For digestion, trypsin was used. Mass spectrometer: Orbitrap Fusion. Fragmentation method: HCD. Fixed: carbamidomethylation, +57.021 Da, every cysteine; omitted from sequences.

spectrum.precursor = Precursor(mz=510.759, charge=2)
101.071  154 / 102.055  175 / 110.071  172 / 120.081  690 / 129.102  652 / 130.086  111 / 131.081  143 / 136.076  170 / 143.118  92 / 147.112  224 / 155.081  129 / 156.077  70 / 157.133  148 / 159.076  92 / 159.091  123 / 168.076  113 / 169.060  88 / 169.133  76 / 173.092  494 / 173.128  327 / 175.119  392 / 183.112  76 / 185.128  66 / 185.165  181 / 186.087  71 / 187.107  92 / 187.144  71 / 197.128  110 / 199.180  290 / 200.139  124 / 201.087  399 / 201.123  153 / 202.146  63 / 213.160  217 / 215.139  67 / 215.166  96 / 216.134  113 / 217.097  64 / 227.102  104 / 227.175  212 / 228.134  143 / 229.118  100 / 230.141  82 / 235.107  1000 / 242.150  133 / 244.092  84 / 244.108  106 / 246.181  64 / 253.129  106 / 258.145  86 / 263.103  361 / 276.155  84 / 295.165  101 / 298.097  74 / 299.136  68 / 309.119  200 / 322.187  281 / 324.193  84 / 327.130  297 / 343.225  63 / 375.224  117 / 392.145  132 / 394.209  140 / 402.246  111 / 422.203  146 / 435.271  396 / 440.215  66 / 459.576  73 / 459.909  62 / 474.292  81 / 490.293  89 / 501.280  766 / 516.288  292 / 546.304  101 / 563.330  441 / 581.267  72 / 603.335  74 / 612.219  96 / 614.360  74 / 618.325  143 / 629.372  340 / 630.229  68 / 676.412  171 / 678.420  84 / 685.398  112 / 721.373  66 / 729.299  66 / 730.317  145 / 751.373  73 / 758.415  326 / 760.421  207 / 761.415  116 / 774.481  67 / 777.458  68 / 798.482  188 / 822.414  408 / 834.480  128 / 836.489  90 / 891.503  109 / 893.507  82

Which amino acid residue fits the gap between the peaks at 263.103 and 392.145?
The peaks are 129.042 apart, matching glutamate (E) with residue mass 129.043.

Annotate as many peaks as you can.
m/z 175.119: y1
m/z 402.246: y4
m/z 516.288: y5
m/z 629.372: y6
m/z 758.415: y7
m/z 263.103: b2
m/z 392.145: b3
m/z 235.107: a2
m/z 228.134: int(GGI)
m/z 102.055: Imm-E
m/z 120.081: Imm-F

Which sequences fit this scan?
DFELNGGIR, 99%
Likely also present: QGGTLQLFR/2 at m/z 510.29, with b2 186.087, y2 322.187, y3 435.271, y4 563.330, y5 676.412, y6 777.458, y7 834.480, y8 891.503